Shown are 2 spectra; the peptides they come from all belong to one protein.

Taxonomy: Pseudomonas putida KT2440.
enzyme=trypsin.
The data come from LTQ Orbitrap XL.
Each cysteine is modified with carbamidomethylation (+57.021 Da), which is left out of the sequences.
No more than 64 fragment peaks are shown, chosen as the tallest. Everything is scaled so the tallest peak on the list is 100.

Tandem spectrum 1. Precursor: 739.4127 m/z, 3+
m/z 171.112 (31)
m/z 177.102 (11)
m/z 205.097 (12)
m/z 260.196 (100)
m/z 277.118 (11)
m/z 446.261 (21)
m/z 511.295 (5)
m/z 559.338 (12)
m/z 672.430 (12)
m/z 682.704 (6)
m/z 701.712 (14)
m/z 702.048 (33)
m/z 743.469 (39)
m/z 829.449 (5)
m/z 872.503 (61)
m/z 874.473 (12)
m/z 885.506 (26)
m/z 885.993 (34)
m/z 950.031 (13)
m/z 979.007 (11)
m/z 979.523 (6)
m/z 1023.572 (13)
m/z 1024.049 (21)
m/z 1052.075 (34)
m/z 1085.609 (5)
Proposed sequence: IGFEADKLKENVEALIADLK (0.99)
Fragment matches:
171.11: b2
177.10: int GF-CO
205.10: int GF
260.20: y2
277.12: int FE
446.26: y4
559.34: y5
672.43: y6
743.47: y7
829.45: b15(2+)
872.50: y8
874.47: b8
885.51: y16(2+)
885.99: b16(2+)
950.03: y17(2+)
979.01: b18(2+)
1023.57: y18(2+)
1052.08: y19(2+)
1085.61: y10

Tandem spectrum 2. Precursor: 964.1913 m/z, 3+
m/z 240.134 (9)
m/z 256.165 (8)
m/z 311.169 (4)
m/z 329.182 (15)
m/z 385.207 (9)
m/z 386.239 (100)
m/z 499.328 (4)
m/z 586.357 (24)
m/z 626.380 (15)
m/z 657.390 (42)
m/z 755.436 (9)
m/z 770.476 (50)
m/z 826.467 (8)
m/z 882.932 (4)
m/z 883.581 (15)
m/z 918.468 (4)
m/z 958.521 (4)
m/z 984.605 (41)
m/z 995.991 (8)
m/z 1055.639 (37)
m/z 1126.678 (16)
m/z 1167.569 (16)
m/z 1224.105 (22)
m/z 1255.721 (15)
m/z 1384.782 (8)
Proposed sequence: AIAEKIEAGKAYNFEEAATLLASLPAAK (0.99)
Fragment matches:
240.13: int PAA
256.17: b3
311.17: int AEK-H2O
329.18: int AEK
385.21: b4
386.24: y4
499.33: y5
586.36: y6
626.38: b6
657.39: y7
755.44: b7
770.48: y8
826.47: b8
882.93: b16(2+)
918.47: b17(2+)
958.52: precursor-NH3(3+)
984.61: y10
995.99: b19-NH3(2+)
1055.64: y11
1126.68: y12
1255.72: y13
1384.78: y14

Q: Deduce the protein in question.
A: Large ribosomal subunit protein uL1 (rplA, Q88QP4).

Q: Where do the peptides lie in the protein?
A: AIAEKIEAGKAYNFEEAATLLASLPAAK (10-37), IGFEADKLKENVEALIADLK (178-197).

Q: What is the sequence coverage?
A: The peptides cover 48 of the 231 residues, i.e. 21%.